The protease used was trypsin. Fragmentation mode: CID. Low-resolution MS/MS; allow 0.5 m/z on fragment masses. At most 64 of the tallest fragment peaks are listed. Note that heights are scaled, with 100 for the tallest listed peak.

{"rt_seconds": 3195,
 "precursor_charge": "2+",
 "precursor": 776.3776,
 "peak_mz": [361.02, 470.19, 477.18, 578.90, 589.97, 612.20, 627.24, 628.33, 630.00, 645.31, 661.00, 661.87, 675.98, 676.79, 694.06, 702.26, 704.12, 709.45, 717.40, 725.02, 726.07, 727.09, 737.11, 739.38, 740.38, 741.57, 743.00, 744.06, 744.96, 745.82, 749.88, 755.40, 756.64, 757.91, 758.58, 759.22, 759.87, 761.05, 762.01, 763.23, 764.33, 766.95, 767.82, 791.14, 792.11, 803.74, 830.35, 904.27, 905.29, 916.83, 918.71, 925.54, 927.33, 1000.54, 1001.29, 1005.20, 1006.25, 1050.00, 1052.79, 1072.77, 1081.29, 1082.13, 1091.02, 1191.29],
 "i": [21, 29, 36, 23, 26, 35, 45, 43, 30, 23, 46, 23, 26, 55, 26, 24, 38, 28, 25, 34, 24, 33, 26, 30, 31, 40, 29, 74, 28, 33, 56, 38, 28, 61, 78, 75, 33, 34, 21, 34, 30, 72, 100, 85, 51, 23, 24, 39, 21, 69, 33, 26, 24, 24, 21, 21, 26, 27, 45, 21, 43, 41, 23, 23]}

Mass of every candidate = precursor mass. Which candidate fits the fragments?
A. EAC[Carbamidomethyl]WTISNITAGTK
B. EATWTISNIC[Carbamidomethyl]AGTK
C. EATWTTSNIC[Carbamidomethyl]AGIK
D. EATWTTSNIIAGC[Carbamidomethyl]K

Result: A, EAC[Carbamidomethyl]WTISNITAGTK.

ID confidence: near certain
Peaks accounted for: y5 = 477.18, y7 = 704.12, y8 = 791.14, y9 = 904.27, y10 = 1005.20, y11 = 1191.29, b3 = 361.02, b6 = 761.05, b5-H2O = 630.00, b6-H2O = 743.00, precursor-H2O²⁺ = 766.95, b6+i = 762.01, y8+i = 792.11, y9+i = 905.29